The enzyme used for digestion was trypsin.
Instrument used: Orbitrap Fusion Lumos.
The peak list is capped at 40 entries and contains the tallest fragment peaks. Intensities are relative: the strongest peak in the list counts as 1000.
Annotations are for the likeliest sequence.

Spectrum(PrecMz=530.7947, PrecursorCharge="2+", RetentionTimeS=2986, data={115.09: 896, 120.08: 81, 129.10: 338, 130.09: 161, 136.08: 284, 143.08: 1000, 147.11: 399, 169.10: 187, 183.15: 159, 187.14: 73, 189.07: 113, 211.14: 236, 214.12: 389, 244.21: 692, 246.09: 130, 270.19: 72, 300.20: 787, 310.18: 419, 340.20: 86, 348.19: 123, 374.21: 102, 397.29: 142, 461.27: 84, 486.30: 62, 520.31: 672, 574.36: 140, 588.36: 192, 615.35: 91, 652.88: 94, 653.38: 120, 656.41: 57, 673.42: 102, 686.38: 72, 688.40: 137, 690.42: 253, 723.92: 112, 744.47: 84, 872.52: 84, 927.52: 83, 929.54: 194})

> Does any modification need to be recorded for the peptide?
No.

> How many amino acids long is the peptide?
It has 11 residues.

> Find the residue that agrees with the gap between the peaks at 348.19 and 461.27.
Taking the difference yields 113.08, in agreement with leucine or isoleucine (L/I), residue mass 113.08.

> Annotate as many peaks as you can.
129.10,y1-H2O
130.09,y1-NH3
147.11,y1
189.07,b2
246.09,b3
348.19,y3
461.27,y4
574.36,y5
673.42,y6
744.47,y7
872.52,y9
929.54,y10

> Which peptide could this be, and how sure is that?
MGGAAVLLSNK
Confidence in the match: near certain

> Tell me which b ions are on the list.
b2 and b3.

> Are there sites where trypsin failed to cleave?
There are none.

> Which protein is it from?
3-ketoacyl-CoA synthase (EHI_158240, C4M2E3), residues 299 to 309.

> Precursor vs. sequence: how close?
The error is +0.2 ppm relative to the theoretical m/z of 530.7946.